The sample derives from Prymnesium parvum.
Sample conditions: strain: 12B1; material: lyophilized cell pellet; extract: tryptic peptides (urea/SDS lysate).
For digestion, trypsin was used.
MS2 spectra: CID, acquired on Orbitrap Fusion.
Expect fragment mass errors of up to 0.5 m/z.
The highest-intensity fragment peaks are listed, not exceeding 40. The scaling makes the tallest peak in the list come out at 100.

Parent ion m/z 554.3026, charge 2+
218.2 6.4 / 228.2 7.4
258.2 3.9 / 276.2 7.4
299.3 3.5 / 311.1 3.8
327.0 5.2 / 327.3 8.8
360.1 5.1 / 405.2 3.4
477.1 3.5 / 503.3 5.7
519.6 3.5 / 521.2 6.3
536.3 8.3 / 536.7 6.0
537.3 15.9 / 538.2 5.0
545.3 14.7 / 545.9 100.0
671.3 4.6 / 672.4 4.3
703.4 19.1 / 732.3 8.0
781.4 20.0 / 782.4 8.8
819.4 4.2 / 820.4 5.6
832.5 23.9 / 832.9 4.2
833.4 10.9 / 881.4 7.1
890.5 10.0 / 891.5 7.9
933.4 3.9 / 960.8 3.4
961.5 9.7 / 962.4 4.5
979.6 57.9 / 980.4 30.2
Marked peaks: y2 = 218.2; b2-H2O = 258.2; b2 = 276.2; b3 = 405.2; y5 = 503.3; p-H2O++ = 545.3; y7 = 703.4; b7 = 819.4; y8 = 832.5; b8 = 890.5; b9 = 961.5; b9 isotope = 962.4; y9 = 979.6; y9 isotope = 980.4
Proposed peptide: KFEAETLAAK (0.99)
Formula: C50H82N12O16 | Theoretical neutral mass: 1106.5972 Da | Mass error: -5.9 ppm | Intensity explained: 43% | Bonds covered: 7 of 9 | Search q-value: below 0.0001 | Species: Prymnesium parvum | Observed mass: 1106.591 Da